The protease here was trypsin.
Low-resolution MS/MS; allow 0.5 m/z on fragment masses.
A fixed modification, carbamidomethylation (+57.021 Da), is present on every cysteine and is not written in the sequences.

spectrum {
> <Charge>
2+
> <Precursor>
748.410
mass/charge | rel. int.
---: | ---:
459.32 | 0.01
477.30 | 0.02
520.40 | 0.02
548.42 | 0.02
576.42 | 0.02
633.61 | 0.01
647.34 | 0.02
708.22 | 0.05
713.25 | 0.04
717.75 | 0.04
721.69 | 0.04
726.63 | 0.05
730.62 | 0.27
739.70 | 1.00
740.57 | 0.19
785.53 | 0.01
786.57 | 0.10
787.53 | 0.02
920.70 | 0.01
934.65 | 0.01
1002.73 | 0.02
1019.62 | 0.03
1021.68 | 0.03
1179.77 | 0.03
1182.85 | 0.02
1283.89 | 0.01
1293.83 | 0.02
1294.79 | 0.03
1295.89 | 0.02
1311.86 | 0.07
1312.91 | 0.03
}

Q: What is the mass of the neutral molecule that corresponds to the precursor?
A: 1494.805 Da, the result of (m/z minus 1.00728) times 2.

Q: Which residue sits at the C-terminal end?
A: Arginine (R).

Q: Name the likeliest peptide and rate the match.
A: {"QGIGTSR[+10.0083]PIVYER[+10.0083]": 0.99}

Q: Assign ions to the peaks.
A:
739.70: parent-H2O++
786.57: y6
1311.86: b12
1312.91: b12 iso1
1294.79: b12-NH3
1019.62: b10
1179.77: y10-H2O
1021.68: y8-H2O
787.53: y6 iso1
1002.73: b10-NH3
477.30: y3
1295.89: b12-NH3 iso1
1182.85: b11
576.42: y4
934.65: y7-H2O
920.70: b9